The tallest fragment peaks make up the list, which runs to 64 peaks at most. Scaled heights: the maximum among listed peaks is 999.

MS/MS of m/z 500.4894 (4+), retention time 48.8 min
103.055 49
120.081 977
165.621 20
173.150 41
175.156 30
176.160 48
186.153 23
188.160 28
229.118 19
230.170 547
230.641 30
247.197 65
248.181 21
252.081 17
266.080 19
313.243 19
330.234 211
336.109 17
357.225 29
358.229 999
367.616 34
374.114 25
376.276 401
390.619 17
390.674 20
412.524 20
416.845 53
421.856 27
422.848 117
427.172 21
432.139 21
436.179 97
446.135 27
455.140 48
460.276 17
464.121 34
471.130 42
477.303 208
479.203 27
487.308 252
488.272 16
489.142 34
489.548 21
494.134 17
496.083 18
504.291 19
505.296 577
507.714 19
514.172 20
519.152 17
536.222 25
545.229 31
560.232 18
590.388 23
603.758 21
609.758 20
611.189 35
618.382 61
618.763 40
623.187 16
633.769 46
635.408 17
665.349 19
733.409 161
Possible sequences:
1. [+229.1629]-QFLDFGSSNAC[+57.0215]EK[+229.1629] with a calcium ion in place of two protons (+37.947 Da) (unlocalised) (90%)
Species: Mus musculus
Ions assigned: y1 376.276; y8 2+ 560.232; y9 2+ 633.769; b1 358.229; b2 505.296; b3 618.382; b4 733.409; y5-NH3 2+ 436.179; y6-H2O 2+ 479.203; b2-NH3 488.272; a1 330.234; a2 477.303; a3 590.388; internal LD 229.118; immonium F 120.081; tag ion 230.170

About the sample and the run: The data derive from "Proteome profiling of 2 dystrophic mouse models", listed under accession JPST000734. Sample: Mus musculus. Proteins were cut into peptides with trypsin. Instrument: Q Exactive (fragmentation by HCD).